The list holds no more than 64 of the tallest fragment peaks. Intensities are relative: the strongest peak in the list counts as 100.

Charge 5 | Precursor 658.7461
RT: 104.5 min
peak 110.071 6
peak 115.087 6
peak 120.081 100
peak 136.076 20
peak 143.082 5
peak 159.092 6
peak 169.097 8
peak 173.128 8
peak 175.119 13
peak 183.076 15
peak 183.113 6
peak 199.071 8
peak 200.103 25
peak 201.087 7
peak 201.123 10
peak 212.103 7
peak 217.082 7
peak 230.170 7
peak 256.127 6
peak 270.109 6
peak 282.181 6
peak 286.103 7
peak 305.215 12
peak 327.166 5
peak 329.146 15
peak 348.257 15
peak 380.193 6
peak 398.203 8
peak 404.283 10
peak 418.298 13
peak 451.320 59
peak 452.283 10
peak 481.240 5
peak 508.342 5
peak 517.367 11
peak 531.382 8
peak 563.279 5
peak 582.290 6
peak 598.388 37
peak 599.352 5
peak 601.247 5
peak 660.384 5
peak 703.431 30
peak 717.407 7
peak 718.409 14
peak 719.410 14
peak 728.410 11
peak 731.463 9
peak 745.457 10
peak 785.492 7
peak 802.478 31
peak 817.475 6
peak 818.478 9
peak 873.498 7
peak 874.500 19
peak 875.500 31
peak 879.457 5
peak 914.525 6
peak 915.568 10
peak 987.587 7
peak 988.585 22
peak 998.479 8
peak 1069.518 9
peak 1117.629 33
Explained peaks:
  120.08 immonium F
  256.13 b3
  305.22 cleaved tag
  327.17 b4
  380.19 b5-H2O
  398.20 b5
  451.32 y1
  481.24 b6-H2O
  582.29 b7-H2O
  598.39 y2
  745.46 y3
  802.48 y4
  915.57 y5
  998.48 b11-H2O
  1069.52 b12-H2O
Best match: TGPAATTLSDTAAAESLVDSSEVTVIGFFK(tmtpro)
Estimated confidence: 90%
Formula: C139[13C]7H234N32[15N]2O51
Monoisotopic mass: 3288.6938 Da
From protein: Protein disulfide-isomerase (P4hb, P04785)
Position in protein: 135-164
Protein's organism: Rattus norvegicus
Stretches of unproven order: T1-P3, T6-V25

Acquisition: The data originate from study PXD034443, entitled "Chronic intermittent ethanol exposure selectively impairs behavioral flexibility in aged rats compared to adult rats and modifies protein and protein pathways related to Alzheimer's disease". Sample from Rattus norvegicus. The sample was digested using trypsin. The mass spectrometer was Q Exactive HF.